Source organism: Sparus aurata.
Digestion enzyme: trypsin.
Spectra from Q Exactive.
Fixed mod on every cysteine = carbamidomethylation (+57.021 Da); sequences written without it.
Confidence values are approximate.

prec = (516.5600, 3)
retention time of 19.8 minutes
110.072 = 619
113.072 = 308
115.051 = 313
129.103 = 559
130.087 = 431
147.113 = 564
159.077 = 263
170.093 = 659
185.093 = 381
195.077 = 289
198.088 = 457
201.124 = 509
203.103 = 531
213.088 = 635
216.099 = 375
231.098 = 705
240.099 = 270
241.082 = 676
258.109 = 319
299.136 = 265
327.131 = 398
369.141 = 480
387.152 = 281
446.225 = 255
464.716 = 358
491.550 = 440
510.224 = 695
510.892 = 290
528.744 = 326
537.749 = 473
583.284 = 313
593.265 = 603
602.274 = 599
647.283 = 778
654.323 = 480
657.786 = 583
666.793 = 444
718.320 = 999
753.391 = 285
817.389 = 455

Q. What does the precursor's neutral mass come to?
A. 1546.658 Da, found by subtracting 1.00728 from the m/z and multiplying the difference by 3.

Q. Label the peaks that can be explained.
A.
110.072 imm H
115.051 b2
129.103 y1-18
130.087 y1-17
147.113 y1
159.077 internal GT
198.088 b3-18
203.103 internal TE-28
213.088 internal TE-18
216.099 b3
231.098 internal TE
240.099 internal EQ-18
258.109 internal EQ
327.131 b4-18
369.141 internal EEQ-18
387.152 internal EEQ
446.225 y4-64
464.716 y8-17(2+)
510.224 y4
528.744 y9-18(2+)
537.749 y9(2+)
583.284 y5-64
593.265 y10-18(2+)
602.274 y10(2+)
647.283 y5
654.323 y6-64
657.786 y11-18(2+)
666.793 y11(2+)
718.320 y6
753.391 y7-64
817.389 y7

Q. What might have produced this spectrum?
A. GGTEEEQVAHTM(+15.99)DK
Assignment confidence: 99%

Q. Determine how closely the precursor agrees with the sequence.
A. The computed m/z is 516.5596; the error is therefore +0.8 ppm.

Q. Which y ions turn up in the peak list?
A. y1, y4, y5, y6, y7, y9, y10 and y11.